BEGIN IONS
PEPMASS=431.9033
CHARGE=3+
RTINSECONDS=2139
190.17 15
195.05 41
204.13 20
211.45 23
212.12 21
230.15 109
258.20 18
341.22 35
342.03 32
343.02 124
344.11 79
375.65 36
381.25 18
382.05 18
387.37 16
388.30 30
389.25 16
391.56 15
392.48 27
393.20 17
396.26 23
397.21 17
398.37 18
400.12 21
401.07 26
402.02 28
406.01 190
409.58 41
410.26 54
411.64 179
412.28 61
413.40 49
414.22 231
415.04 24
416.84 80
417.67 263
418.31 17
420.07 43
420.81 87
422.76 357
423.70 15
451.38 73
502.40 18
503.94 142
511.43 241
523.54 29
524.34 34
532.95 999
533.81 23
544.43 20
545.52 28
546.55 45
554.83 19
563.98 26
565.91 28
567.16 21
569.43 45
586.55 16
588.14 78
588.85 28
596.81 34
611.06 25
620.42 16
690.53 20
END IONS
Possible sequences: no reliable match

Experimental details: Species of origin: Bacillus subtilis subsp. subtilis str. 168. The sample: strain: 168 trp+; material: cells; extract: Lys-C digest; method: LTQ Orbitrap Elite, CID. Fragment ions were generated by CID. Fragment tolerance: 0.5 m/z.